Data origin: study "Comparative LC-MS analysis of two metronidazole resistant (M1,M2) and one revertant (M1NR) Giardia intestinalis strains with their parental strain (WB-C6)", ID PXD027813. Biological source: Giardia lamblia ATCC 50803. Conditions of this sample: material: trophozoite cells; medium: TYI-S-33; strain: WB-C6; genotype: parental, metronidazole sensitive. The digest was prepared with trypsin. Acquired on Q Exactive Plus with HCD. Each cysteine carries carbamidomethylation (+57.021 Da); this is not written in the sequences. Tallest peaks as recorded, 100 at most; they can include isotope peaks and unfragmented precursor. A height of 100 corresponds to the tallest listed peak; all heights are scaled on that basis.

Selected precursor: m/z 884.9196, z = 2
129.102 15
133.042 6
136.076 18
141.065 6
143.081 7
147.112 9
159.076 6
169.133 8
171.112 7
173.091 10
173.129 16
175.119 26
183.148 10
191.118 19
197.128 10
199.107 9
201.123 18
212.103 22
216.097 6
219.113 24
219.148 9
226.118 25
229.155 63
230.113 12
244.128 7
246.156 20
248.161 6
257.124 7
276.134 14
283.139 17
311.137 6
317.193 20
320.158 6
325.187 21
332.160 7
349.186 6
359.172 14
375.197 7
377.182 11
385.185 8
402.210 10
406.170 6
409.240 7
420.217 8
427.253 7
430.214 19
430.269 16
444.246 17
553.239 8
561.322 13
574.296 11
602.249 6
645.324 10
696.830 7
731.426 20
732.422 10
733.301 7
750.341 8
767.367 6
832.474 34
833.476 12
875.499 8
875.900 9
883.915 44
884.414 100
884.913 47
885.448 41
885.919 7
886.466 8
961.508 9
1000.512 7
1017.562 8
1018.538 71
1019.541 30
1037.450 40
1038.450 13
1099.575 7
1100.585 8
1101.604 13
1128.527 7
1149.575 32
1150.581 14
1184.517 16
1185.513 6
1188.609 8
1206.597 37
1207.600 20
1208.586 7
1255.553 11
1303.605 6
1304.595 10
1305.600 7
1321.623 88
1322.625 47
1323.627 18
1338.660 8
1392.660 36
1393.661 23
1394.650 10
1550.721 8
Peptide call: FAGTAN[+0.9840]GMGETGLMLAAR (prob. 99%)
Elemental formula: C74H121N21O25S2 | Explained intensity: 46% | Bond coverage: 14 of 17 | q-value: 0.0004 | Observed mass: 1767.825 Da | Residues the ladder does not order: F1-A2, G12-L13, M14-L15
What each peak is: {"141.065": "int GT-H2O", "143.081": "int AA", "159.076": "int GT", "171.112": "int GL", "173.091": "int TA", "175.119": "y1", "191.118": "a2", "212.103": "int AGT-H2O", "219.113": "b2", "230.113": "int AGT", "246.156": "y2", "276.134": "b3", "317.193": "y3", "349.186": "a4", "359.172": "b4-H2O", "377.182": "b4", "561.322": "y5", "696.830": "y14^2+", "731.426": "y7", "733.301": "b8-H2O", "832.474": "y8", "833.476": "y8 iso1", "961.508": "y9", "1018.538": "y10", "1019.541": "y10 iso1", "1149.575": "y11", "1150.581": "y11 iso1", "1206.597": "y12", "1207.600": "y12 iso1", "1303.605": "y13-H2O", "1304.595": "y13-NH3", "1305.600": "y13-NH3 iso1", "1321.623": "y13", "1322.625": "y13 iso1", "1323.627": "y13 iso2", "1392.660": "y14", "1393.661": "y14 iso1", "1550.721": "y16"}